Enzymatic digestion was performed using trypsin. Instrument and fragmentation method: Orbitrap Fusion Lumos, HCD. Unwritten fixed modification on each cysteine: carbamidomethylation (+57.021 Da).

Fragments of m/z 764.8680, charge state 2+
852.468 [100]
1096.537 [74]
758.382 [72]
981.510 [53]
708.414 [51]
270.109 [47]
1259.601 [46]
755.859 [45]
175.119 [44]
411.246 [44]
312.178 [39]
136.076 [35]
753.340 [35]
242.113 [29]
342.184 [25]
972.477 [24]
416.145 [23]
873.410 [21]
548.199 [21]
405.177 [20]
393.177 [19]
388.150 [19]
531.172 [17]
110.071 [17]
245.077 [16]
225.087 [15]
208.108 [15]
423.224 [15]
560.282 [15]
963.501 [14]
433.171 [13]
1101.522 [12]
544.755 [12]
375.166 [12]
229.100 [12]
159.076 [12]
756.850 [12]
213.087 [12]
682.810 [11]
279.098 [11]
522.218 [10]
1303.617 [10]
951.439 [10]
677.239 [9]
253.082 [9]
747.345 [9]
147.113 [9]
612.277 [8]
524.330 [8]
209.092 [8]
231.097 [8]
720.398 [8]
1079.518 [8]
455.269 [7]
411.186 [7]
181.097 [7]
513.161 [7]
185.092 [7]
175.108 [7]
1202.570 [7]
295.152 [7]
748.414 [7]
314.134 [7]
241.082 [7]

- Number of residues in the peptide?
  Residues: 13.

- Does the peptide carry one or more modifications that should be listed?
  No reportable modification.

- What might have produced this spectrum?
  QPTTEVDPTHFEK - 0.99

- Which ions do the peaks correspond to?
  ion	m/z
y6	758.382
parent-H2O++	755.859
b7-H2O	753.340
y8	972.477
y7	873.410
H immonium	110.071
b2-H2O	208.108
y3	423.224
y4	560.282
y9	1101.522
b10-H2O++	544.755
b12-H2O++	682.810
y11	1303.617
b9-H2O	951.439
y1	147.113
internal PTHFE	612.277
b2-NH3	209.092
b4-NH3	411.186
y10	1202.570
internal DPT	314.134

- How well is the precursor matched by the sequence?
  Calculation gives m/z 764.8675, hence an error of +0.6 ppm.

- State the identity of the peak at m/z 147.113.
  The annotation at m/z 147.113 is y1, which stands for the last residue (K), charge 1+.